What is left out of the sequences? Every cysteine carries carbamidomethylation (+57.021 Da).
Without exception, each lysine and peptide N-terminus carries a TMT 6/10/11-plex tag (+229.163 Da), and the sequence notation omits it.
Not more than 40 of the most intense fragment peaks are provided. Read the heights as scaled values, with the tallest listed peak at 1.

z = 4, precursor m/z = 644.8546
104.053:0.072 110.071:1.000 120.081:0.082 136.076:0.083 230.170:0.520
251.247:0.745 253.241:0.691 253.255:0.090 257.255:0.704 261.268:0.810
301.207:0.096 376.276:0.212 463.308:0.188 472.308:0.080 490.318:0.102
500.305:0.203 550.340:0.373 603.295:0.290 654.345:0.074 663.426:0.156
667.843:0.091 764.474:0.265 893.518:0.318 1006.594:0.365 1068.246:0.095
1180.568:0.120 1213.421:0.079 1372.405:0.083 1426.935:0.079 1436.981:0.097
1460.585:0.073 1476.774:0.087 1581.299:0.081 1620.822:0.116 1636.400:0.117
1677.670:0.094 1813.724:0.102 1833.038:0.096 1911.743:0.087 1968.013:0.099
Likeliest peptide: GSNDMKDQHVIETLSSK [99%]
Mods: only the fixed ones
Chemical formula: C101[13C]12H189N26[15N]3O36S
Calculated mass: 2575.3884 Da
Mass error: +0.3 ppm
Bonds covered: 9 of 16
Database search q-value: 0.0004
From protein: T-complex protein 1 subunit epsilon (MGAL_10B076912, A0A8B6BGH3)
Measured neutral mass: 2575.389 Da
Stretches of unproven order: G1-D4, M5-Q8, H9-V10
Explained peaks: 104.05 [M immonium], 110.07 [H immonium], 230.17 [cleaved tag], 376.28 [y1+], 463.31 [y2+], 550.34 [y3+], 603.30 [b4+], 663.43 [y4+], 667.84 [b8++], 764.47 [y5+], 893.52 [y6+], 1006.59 [y7+]

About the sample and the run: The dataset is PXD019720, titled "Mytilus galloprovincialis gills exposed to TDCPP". The sample was prepared from Mytilus galloprovincialis. Experimental condition: run type: fraction series; material: gills; mixed conditions: control, solvent control (acetone) and TDCPP 10 µg/L at 7 and 28 days; extract: high pH reversed-phase peptide fraction; fraction: fraction 6. The enzyme used for digestion was trypsin. Acquisition instrument: LTQ Orbitrap Elite.